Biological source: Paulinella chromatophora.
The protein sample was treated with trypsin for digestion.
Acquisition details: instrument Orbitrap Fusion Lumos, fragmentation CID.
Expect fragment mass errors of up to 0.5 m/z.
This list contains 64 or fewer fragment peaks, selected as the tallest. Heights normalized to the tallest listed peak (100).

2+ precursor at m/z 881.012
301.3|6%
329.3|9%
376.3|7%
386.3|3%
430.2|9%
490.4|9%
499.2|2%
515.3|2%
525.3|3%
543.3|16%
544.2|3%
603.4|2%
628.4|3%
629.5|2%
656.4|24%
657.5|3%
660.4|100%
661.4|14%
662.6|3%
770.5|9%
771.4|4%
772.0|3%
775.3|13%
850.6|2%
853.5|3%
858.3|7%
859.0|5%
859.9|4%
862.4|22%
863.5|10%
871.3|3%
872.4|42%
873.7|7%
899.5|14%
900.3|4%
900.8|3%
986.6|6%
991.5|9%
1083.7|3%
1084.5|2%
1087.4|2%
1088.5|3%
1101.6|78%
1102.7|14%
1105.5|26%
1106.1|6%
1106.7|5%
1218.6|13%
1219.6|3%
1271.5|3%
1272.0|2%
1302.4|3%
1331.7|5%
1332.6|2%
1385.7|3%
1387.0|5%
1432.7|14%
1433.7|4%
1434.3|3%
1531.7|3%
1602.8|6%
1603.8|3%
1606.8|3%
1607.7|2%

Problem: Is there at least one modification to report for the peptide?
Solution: Yes, it bears a TMT 6/10/11-plex tag on the N-terminus and a TMT 6/10/11-plex tag on K12.

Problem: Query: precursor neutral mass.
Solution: The value is 1760.009 Da, the product of (m/z − 1.00728) and 2.

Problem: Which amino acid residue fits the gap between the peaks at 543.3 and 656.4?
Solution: A gap of 113.1 fits leucine or isoleucine (L/I), residue mass 113.1.

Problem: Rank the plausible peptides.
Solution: (+229.16)-VTLINESDGLNK(+229.16)
Confidence: very strong
Could also be: none

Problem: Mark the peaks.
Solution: 301.3 -> a1, 329.3 -> b1, 376.3 -> y1, 430.2 -> b2, 490.4 -> y2, 515.3 -> a3, 525.3 -> b3-H2O, 543.3 -> b3, 544.2 -> b3 iso1, 603.4 -> y3, 628.4 -> a4, 656.4 -> b4, 657.5 -> b4 iso1, 660.4 -> y4, 661.4 -> y4 iso1, 770.5 -> b5, 771.4 -> b5 iso1, 775.3 -> y5, 862.4 -> y6, 863.5 -> y6 iso1, 872.4 -> p-H2O++, 899.5 -> b6, 986.6 -> b7, 991.5 -> y7, 1084.5 -> b8-NH3, 1087.4 -> y8-H2O, 1088.5 -> y8-NH3, 1101.6 -> b8, 1102.7 -> b8 iso1, 1105.5 -> y8, 1218.6 -> y9, 1219.6 -> y9 iso1, 1271.5 -> b10, 1331.7 -> y10, 1332.6 -> y10 iso1, 1385.7 -> b11, 1432.7 -> y11, 1433.7 -> y11 iso1

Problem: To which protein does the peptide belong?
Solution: Ferredoxin (petF, B1X597), residues 6 to 17.